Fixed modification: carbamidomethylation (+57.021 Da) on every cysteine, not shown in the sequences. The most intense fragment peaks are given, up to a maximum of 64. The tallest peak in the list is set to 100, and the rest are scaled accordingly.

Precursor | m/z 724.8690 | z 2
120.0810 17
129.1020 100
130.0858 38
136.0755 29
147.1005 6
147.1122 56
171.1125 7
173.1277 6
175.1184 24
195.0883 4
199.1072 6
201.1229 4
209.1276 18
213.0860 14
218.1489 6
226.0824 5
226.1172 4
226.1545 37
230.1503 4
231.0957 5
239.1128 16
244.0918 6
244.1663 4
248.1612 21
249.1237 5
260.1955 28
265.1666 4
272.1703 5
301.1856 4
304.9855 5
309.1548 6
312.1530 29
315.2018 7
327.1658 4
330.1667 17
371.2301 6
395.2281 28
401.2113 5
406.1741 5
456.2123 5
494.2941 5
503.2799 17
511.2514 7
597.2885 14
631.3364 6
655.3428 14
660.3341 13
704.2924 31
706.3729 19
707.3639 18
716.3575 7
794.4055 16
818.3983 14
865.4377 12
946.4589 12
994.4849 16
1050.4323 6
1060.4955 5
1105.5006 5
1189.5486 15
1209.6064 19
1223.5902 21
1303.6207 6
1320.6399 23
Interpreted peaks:
ion	m/z
y1-H2O	129.1020
y1-NH3	130.0858
Y immonium	136.0755
y1	147.1122
internal PT-CO	171.1125
internal PT	199.1072
b2-NH3	209.1276
internal NE-H2O	226.0824
b2	226.1545
internal NE	244.0918
y2	260.1955
internal PTQ-H2O	309.1548
internal PTQ	327.1658
y3-H2O	371.2301
y4	503.2799
y5	631.3364
b6	655.3428
precursor-NH3^2	716.3575
y6	794.4055
b7	818.3983
y7	865.4377
b8	946.4589
y8	994.4849
b9	1060.4955
y9-NH3	1105.5006
b10	1189.5486
y10	1223.5902
y11-NH3	1303.6207
y11	1320.6399
First choice: KPTQEAYQNELK
Confidence: 99%
Other contenders: none close
Mods: none
Theoretical neutral mass: 1447.7307 Da
Precursor mass error: -5.0 ppm
Intensity explained: 58%
Bond coverage: 10 of 11
Order taken from the database: T3-Q4

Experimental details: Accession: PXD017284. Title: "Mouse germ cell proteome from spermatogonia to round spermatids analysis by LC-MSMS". Species of origin: Mus musculus. Cleaved with trypsin. Which instrument and fragmentation? Q Exactive HF and HCD.